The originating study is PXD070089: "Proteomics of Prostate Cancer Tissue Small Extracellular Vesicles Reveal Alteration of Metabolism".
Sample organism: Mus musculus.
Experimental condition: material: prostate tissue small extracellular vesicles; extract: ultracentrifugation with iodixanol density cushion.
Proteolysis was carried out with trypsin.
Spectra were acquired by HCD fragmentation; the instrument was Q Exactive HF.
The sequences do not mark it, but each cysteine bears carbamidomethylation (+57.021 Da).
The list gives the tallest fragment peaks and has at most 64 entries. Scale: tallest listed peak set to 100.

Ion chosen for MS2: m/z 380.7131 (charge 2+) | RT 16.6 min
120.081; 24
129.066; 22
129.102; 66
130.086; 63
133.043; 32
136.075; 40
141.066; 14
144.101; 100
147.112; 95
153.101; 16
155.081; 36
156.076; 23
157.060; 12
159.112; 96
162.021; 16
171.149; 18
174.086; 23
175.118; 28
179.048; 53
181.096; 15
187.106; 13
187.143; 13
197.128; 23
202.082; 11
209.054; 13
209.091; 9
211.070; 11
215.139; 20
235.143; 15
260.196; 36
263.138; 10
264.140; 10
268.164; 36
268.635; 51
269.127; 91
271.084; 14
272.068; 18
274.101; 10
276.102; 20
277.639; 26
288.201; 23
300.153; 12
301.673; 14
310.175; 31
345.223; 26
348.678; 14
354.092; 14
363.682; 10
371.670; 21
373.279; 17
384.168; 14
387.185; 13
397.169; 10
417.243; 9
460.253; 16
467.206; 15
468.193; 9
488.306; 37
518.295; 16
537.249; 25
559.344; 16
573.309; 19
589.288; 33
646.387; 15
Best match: NSEGLLK - strong
PTMs: none; Elemental formula: C32H57N9O12; Calculated monoisotopic mass: 759.4127 Da; Mass error: -1.3 ppm; Cleavages seen: 4 of 6; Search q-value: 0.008; From protein: Beclin 1-associated autophagy-related key regulator (Atg14, Q8CDJ3); Protein positions: 137-143
Ions assigned: 129.102 = y(1)-H2O | 130.086 = y(1)-NH3 | 147.112 = y(1) | 174.086 = a(2) | 202.082 = b(2) | 260.196 = y(2) | 373.279 = y(3) | 559.344 = y(5)